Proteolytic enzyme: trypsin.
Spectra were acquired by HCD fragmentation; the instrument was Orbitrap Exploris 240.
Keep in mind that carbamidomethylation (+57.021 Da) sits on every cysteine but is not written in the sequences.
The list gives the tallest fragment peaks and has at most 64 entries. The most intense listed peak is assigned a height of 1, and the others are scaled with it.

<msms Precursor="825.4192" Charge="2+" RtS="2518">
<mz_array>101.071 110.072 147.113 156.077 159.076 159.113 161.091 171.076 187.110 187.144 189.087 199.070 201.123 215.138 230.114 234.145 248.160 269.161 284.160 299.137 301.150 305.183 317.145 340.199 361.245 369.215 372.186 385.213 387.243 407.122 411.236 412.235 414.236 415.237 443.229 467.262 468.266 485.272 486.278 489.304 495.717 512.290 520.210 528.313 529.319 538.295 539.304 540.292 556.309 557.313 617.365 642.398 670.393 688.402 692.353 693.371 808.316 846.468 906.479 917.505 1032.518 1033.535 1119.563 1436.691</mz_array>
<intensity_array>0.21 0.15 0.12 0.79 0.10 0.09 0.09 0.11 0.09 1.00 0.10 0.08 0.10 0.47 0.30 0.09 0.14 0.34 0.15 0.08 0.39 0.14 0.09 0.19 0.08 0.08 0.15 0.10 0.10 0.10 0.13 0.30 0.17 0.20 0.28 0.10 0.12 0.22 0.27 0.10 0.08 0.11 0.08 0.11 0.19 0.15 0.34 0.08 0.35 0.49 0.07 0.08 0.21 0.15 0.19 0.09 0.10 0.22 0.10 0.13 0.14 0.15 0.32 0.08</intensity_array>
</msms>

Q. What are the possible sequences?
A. TLSTQSDAGTAQQLTK
Confidence: 99%

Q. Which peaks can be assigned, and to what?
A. 101.071 imm. Q; 147.113 y1; 187.144 a2; 215.138 b2; 230.114 int AGT; 248.160 y2; 284.160 b3-H2O; 299.137 int STQ-H2O; 301.150 int TAQ; 317.145 int STQ; 361.245 y3; 385.213 b4-H2O; 489.304 y4; 617.365 y5; 670.393 y6-H2O; 688.402 y6; 846.468 y8; 917.505 y9; 1119.563 y11
Apparently also in the isolation window: M[Oxidation]SGDLSSNVTVSVTSSTISSNVASK (3+), giving 234.145 y2; 305.183 y3; 407.122 b4; 520.210 b5; 692.353 y7; 808.316 b8